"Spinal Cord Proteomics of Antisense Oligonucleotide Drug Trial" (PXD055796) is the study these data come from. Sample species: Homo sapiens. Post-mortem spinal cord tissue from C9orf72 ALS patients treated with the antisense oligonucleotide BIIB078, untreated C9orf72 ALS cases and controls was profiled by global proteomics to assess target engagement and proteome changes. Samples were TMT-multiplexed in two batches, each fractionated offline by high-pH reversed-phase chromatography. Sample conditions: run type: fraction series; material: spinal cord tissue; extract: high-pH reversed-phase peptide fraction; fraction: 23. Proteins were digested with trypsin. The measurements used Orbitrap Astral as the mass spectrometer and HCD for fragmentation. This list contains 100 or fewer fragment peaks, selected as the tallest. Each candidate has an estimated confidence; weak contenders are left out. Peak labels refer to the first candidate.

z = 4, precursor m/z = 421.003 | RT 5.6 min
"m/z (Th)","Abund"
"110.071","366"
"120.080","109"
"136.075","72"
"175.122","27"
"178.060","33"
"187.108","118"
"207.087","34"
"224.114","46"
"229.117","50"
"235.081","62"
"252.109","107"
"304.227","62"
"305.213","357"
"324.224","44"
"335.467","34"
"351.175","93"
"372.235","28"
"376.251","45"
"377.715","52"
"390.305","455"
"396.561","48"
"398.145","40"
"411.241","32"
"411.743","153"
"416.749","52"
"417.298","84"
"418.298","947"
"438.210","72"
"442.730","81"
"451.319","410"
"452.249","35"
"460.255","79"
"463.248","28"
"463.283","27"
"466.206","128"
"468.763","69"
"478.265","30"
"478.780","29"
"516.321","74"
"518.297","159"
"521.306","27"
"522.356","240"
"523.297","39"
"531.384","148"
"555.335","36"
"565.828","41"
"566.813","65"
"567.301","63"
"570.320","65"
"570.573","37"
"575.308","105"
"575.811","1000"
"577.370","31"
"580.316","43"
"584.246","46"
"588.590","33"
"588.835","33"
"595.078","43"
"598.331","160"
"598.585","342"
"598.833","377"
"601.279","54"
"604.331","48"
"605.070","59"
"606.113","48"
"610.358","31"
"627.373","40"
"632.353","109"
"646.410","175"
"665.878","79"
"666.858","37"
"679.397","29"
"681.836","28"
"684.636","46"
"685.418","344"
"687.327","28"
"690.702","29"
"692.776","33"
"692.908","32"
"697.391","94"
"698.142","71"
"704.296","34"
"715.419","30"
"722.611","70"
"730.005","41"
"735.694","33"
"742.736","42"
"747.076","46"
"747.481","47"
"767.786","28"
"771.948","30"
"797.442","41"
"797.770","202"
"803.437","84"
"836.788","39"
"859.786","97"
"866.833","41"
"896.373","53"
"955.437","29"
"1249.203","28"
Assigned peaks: 451.319 -> y1+, 522.356 -> y2+, 685.418 -> y3+, 411.743 -> y4++, 468.763 -> y5++, 518.297 -> y6++, 575.811 -> y7++, 632.353 -> y8++, 418.298 -> b1+, 531.384 -> b2+, 646.410 -> b3+, 460.255 -> y5-NH3++, 567.301 -> y7-NH3++, 390.305 -> a1+, 416.749 -> parent-NH3++++, 224.114 -> internal NH-CO, 229.117 -> internal ID, 252.109 -> internal NH, 351.175 -> internal VNH, 466.206 -> internal DVNH, 110.071 -> H immonium, 136.075 -> Y immonium, 305.213 -> whole tag
ID: [TMTpro]-LIDVNHYAK[TMTpro] (99%)
Modifications: a TMTpro tag on the N-terminus and a TMTpro tag on K9; Monoisotopic mass: 1679.9856 Da; Backbone bonds with an ion: 8 of 8